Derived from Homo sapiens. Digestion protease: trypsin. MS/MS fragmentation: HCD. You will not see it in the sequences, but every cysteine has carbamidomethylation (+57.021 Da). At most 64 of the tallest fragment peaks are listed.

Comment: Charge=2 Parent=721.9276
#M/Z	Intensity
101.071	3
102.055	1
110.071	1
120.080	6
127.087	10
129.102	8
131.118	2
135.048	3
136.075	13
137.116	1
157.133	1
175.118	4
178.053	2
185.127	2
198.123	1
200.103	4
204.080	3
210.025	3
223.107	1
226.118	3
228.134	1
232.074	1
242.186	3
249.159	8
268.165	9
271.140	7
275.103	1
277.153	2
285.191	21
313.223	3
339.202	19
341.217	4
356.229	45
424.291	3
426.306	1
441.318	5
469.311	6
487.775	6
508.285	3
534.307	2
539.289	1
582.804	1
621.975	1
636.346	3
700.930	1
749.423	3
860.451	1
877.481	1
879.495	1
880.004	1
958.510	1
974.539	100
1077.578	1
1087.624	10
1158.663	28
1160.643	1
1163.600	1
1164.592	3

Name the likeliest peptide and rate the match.
[Carbamyl]-IKAIPQLQGYLR
ID confidence: almost certain, 99%

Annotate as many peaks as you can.
974.539 [y8], 356.229 [b3], 1158.663 [y10], 285.191 [b2], 339.202 [b3-NH3], 136.075 [imm Y], 1087.624 [y9], 268.165 [b2-NH3], 129.102 [a1], 249.159 [int. YL-CO], 469.311 [b4], 487.775 [y8++], 441.318 [a4], 175.118 [y1], 749.423 [y6], 636.346 [y5], 508.285 [y4], 226.118 [int. PQ], 101.071 [imm Q], 313.223 [int. KAI], 277.153 [int. YL], 185.127 [int. AI], 157.133 [int. AI-CO], 198.123 [int. PQ-CO], 877.481 [y7], 860.451 [y7-NH3]

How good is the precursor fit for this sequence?
Referenced to the computed m/z of 721.9275, the error is +0.1 ppm.

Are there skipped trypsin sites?
1 left uncut: after K2.